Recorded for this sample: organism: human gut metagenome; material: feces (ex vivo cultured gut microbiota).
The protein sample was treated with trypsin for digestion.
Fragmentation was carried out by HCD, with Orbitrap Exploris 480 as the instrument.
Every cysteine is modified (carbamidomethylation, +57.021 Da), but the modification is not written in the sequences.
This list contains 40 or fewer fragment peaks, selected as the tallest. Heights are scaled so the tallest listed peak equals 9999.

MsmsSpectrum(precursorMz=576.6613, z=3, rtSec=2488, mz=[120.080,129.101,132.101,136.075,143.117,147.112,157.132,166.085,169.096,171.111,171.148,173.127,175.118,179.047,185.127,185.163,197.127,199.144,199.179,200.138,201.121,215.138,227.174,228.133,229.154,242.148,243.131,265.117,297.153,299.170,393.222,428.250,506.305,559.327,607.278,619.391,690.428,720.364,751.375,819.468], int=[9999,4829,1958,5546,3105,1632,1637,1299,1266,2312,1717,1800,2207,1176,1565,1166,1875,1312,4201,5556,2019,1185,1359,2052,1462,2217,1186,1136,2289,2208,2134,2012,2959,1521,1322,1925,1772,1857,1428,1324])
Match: LIAKGPEAEEALIAFR (very likely, 90%)
PTMs: none
Molecular formula: C79H130N20O23
Calculated mass: 1726.9618 Da
Error: +0.2 ppm
Intensity explained: 30%
Neutral mass: 1726.962 Da
Order not fixed by the main ion series: A3-E9, A14-F15
Peak assignments: 120.080 (immonium F); 199.179 (a2); 506.305 (y4); 175.118 (y1); 393.222 (y3); 619.391 (y5); 690.428 (y6); 227.174 (b2); 819.468 (y7)